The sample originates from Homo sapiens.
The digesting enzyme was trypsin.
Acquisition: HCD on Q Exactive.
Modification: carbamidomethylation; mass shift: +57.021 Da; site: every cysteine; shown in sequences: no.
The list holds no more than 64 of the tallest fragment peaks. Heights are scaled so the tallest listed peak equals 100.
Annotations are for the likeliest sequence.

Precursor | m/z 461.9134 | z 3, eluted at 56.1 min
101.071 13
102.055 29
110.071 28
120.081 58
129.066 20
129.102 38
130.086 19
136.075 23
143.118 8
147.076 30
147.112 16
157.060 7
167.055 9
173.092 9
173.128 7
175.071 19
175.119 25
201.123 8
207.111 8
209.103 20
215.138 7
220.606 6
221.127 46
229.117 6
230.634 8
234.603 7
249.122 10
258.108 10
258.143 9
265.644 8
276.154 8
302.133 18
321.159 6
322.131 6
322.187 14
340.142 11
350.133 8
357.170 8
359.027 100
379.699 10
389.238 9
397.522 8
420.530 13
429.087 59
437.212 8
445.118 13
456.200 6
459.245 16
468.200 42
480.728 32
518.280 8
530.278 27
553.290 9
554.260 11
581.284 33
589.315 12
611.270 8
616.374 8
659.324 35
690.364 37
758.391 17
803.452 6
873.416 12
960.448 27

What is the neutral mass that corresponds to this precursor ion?
Neutral mass: 1382.718 Da; formula: (m/z − 1.00728) × 3.

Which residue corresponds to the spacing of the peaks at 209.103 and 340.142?
The gap is 131.039, which matches methionine (M), residue mass 131.040.

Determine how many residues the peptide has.
12 residues.

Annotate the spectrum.
147.112 [y(1)+] | 276.154 [y(2)+] | 389.238 [y(3)+] | 518.280 [y(4)+] | 589.315 [y(5)+] | 690.364 [y(6)+] | 803.452 [y(7)+] | 209.103 [b(2)+] | 340.142 [b(3)+] | 468.200 [b(4)+] | 234.603 [b(4)++] | 581.284 [b(5)+] | 129.102 [y(1)-H2O+] | 130.086 [y(1)-NH3+] | 258.143 [y(2)-H2O+] | 322.131 [b(3)-H2O+] | 553.290 [a(5)+] | 302.133 [internal TAE] | 101.071 [Imm-Q] | 102.055 [Imm-E] | 110.071 [Imm-H]

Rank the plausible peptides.
  HAMQLLTAEIEK (0.99)

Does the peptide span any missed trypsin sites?
No missed cleavages.

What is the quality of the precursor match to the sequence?
Since the calculated m/z is 461.9149, the error works out to -3.2 ppm.

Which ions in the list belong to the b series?
b2, b3, b4 and b5.